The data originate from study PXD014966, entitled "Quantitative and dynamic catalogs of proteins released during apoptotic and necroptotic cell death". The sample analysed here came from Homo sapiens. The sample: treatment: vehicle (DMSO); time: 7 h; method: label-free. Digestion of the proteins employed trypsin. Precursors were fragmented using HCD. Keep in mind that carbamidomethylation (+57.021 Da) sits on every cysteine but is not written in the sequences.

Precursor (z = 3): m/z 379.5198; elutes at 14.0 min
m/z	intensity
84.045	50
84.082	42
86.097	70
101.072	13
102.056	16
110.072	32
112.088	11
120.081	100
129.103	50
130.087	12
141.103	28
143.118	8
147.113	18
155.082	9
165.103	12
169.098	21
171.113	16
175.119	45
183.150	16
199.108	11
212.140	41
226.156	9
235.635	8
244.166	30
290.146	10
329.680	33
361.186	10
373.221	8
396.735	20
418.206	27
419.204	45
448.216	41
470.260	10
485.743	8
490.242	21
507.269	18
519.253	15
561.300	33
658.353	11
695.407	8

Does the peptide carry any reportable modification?
No, none.

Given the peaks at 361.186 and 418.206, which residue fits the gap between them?
They sit 57.020 apart, and that matches glycine (G) (residue mass 57.021).

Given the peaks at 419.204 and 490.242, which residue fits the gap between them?
The gap comes to 71.038. The residue that fits is alanine (A), residue mass 71.037.

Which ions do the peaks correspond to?
84.05 [imm Q-NH3]; 101.07 [imm Q]; 112.09 [imm R-NH3]; 120.08 [imm F]; 175.12 [y1]; 290.15 [y2]; 361.19 [y3]; 418.21 [y4]; 419.20 [b3]; 490.24 [b4]; 519.25 [y5]

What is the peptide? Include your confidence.
RFDAQTGADR, probability 0.99

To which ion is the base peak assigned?
The ion imm F gives the peak at m/z 120.081; it corresponds to the immonium ion of phenylalanine.

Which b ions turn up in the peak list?
b3 and b4.